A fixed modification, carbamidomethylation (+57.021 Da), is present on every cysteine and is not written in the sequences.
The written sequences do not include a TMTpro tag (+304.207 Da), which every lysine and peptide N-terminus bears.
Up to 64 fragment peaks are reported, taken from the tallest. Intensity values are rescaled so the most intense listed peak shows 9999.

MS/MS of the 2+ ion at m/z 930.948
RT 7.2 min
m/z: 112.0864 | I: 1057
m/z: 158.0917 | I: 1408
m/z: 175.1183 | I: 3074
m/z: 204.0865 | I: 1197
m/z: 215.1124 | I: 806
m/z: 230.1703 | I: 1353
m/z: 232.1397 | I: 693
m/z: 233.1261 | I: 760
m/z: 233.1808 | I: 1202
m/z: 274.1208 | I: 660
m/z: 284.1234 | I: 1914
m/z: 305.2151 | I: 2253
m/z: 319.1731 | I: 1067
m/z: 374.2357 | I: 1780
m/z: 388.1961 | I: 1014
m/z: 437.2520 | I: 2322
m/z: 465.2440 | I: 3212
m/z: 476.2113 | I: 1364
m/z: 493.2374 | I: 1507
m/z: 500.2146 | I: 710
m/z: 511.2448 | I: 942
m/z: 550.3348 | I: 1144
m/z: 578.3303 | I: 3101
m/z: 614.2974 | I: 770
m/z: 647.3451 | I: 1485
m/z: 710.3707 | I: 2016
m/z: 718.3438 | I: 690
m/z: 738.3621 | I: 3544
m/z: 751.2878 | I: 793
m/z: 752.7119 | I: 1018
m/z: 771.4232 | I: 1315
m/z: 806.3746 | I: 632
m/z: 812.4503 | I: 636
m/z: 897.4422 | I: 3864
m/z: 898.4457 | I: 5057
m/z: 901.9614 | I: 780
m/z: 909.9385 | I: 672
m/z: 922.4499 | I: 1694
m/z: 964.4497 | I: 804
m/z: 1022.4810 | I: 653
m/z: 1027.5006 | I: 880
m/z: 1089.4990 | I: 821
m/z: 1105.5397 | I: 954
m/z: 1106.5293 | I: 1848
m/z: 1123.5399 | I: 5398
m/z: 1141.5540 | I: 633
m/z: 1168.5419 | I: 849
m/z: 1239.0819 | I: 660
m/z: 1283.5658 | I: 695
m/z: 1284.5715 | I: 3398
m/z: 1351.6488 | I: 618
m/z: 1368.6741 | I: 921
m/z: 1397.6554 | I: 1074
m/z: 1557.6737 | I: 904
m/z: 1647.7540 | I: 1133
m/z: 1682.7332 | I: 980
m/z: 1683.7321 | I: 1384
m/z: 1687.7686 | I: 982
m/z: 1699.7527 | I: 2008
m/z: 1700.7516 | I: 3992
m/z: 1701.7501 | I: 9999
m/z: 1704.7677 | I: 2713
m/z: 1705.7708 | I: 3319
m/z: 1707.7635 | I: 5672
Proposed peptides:
- CLCPEGFSLSSSGR (confidence 99%)
Modified residues: only the fixed ones | Theoretical neutral mass: 1859.8831 Da | Cleavages seen: 9 of 13 | Precursor neutral mass: 1859.881 Da | Order not fixed by the main ion series: P4-E5, G6-F7, S8-L9
Explained peaks: {"R-NH3 immonium": 112.0864, "y1-NH3": 158.0917, "y1": 175.1183, "y2-NH3": 215.1124, "y2": 232.1397, "PEG internal": 284.1234, "cleaved tag": 305.2151, "y3": 319.1731, "y4-H2O": 388.1961, "a1": 437.2520, "b1": 465.2440, "y5-NH3": 476.2113, "y5": 493.2374, "LCPE internal": 500.2146, "a2": 550.3348, "b2": 578.3303, "a3": 710.3707, "b3": 738.3621, "y9": 897.4422, "b5": 964.4497, "y11-H2O": 1105.5397, "y11": 1123.5399, "b7": 1168.5419, "y12": 1283.5658, "b9": 1368.6741}

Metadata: Sample: Homo sapiens. The sample: run type: fraction series; material: spinal cord tissue; extract: high-pH reversed-phase peptide fraction; fraction: 87. Digestion: trypsin. The instrument was Orbitrap Astral, and the fragmentation method was HCD.